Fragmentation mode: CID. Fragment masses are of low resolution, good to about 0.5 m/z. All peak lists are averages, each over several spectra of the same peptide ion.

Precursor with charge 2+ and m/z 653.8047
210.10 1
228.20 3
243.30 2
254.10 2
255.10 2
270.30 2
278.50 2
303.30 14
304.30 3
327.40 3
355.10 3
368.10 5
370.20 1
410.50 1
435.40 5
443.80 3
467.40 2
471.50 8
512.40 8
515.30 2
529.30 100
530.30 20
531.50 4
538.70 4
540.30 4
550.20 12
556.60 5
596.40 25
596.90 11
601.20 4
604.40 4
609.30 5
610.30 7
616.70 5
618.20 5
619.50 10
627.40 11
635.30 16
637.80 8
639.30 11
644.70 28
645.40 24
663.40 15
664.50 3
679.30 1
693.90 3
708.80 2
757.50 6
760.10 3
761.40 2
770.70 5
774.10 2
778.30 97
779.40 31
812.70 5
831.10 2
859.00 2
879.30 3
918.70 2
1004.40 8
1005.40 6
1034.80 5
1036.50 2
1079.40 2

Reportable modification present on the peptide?
Negative.

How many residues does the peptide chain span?
10 residues.

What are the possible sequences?
DRYDIDPEQR
Estimated probability: 0.99
Not ruled out: n/a

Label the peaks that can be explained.
303.30 y2, 529.30 y4, 757.50 y6, 596.40 y9²⁺, 435.40 b3, 550.20 b4, 663.40 b5, 778.30 b6, 1004.40 b8, 512.40 y4-NH3, 627.40 y5-NH3, 635.30 a5, 530.30 y4 isotope, 664.50 b5 isotope, 779.40 b6 isotope, 1005.40 b8 isotope

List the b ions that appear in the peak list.
b3, b4, b5, b6 and b8.